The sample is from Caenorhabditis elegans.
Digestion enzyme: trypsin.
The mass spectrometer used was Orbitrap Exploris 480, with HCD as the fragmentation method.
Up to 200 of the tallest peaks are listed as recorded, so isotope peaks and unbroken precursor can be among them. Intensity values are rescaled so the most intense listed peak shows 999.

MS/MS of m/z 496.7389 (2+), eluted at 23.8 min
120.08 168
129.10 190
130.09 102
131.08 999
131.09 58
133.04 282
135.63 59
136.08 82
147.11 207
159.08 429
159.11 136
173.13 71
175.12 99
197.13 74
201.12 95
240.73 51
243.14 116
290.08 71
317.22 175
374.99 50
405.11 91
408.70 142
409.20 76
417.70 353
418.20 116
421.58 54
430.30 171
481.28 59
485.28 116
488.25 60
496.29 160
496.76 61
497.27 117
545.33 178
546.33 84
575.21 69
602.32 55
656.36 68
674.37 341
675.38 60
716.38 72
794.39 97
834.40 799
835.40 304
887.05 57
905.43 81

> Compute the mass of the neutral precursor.
991.463 Da. Working: subtract the proton mass 1.00728 from the m/z, then multiply by 2.

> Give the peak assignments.
ion	m/z
y1 +K	147.11
y3 +GL	317.22
y4 +L	430.30
y5 +D	545.33
y6 +E	674.37
y7 +C[+57.0215]	834.40
y7^2+	417.70
y8 +A	905.43
b2 +SA	159.08
y1-H2O	129.10
y1-NH3	130.09
y6-H2O	656.36
y7-H2O^2+	408.70
a2	131.08
C[+57.0215]E internal	290.08
C[+57.0215]ED internal	405.11
immonium C(cam)	133.04
y7-H2O^2+ M+1	409.20
y7^2+ M+1	418.20
y5 M+1	546.33
y6 M+1	675.38
y7 M+1	835.40

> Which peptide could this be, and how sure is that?
* SAC[+57.0215]EDLGLK (confidence 99%)

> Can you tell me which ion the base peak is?
The ion observed at m/z 131.08 is a2. It represents the first 2 residues (SA), charge 1+, minus CO.

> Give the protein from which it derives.
T20D4.11-like domain-containing protein (CELE_Y23H5B.8, Q9N474), residues 94 to 102.